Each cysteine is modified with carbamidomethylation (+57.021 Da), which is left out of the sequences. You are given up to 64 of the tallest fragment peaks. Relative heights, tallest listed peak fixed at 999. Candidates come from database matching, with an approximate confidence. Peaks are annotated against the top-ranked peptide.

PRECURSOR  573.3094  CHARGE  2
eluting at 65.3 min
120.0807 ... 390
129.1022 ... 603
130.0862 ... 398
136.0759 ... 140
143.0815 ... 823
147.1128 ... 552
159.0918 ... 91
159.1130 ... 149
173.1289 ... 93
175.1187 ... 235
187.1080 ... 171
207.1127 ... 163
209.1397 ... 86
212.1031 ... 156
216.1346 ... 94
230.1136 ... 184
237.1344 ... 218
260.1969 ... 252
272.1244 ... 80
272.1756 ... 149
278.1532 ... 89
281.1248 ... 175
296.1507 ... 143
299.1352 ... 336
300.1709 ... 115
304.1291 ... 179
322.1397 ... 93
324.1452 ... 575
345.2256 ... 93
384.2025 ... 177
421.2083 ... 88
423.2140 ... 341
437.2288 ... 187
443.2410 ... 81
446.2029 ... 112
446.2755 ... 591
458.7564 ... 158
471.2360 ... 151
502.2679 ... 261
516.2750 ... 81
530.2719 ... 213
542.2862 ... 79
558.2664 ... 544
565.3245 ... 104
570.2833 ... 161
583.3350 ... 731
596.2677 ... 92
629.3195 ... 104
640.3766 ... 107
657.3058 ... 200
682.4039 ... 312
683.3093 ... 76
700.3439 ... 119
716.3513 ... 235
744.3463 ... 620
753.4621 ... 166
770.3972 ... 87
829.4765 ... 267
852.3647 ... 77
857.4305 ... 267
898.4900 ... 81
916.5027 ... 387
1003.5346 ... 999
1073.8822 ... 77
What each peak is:
m/z 120.08: immonium F
m/z 129.10: y1-H2O
m/z 130.09: y1-NH3
m/z 143.08: b1
m/z 147.11: y1
m/z 159.09: immonium W
m/z 209.14: internal VH-CO
m/z 212.10: b2-H2O
m/z 230.11: b2
m/z 237.13: internal VH
m/z 260.20: y2
m/z 272.18: internal WI-CO
m/z 296.15: internal HW-CO
m/z 299.14: b3-H2O
m/z 300.17: internal WI
m/z 304.13: internal SSF-H2O
m/z 322.14: internal SSF
m/z 324.15: internal HW
m/z 384.20: internal FVH
m/z 421.21: internal SSFV
m/z 423.21: internal VHW
m/z 437.23: internal HWI
m/z 446.20: b4-H2O
m/z 446.28: y3
m/z 458.76: y7++
m/z 471.24: internal SFVH
m/z 502.27: y8++
m/z 565.32: y4-H2O
m/z 570.28: internal FVHW
m/z 583.34: y4
m/z 682.40: y5
m/z 700.34: b6
m/z 829.48: y6
m/z 898.49: y7-H2O
m/z 916.50: y7
m/z 1003.53: y8
Best hit: [+43.0058]-VSSFVHWIK
Probability correct: 0.99
Competing matches: none found
PTMs: carbamylation on the N-terminus
Mass error: +1.1 ppm
Organism: Homo sapiens
Neutral mass: 1144.604 Da

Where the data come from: In terms of species, the sample is from Homo sapiens. Sample conditions: clinical group: histologically normal; time: adult; material: natural killer cells; extract: basic reversed-phase peptide fractionation; method: basic reversed-phase fractionation, LTQ Orbitrap Elite; fraction: 10. Enzyme used for proteolysis: trypsin. For these spectra the fragmentation method was HCD.